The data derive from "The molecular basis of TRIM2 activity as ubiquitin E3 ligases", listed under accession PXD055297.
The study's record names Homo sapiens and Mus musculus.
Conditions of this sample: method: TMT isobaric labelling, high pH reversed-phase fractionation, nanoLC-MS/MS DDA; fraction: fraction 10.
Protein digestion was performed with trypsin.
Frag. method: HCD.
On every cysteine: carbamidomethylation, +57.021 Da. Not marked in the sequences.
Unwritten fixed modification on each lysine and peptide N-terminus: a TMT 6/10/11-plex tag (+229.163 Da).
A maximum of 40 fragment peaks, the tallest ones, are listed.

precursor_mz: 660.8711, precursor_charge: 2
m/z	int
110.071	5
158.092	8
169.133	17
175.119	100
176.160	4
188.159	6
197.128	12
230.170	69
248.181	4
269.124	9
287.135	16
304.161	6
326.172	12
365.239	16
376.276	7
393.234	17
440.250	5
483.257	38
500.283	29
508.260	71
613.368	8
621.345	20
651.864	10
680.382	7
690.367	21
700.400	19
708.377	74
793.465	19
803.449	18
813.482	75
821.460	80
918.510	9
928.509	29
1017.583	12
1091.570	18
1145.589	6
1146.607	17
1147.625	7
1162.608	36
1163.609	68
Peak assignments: 175.119 (y1+), 304.161 (y2+), 500.283 (y4+), 613.368 (y5+), 700.400 (y6+), 813.482 (y7+), 928.509 (y8+), 393.234 (b1+), 508.260 (b2+), 621.345 (b3+), 708.377 (b4+), 821.460 (b5+), 918.510 (b6+), 1017.583 (b7+), 158.092 (y1-NH3+), 287.135 (y2-NH3+), 483.257 (y4-NH3+), 690.367 (b4-H2O+), 803.449 (b5-H2O+), 365.239 (a1+), 680.382 (a4+), 793.465 (a5+), 651.864 (precursor-H2O++), 169.133 (int. PV-CO), 197.128 (int. PV), 326.172 (int. PVE), 230.170 (cleaved tag)
Likeliest peptide: YDLSLPVER
Estimated confidence: 99%
Modified residues: only the fixed ones
Molecular formula: C57[13C]4H98N13[15N]O18
Error: -0.9 ppm
Explained intensity: 81%
Observed mass: 1319.728 Da
Residues whose order the peaks leave open: none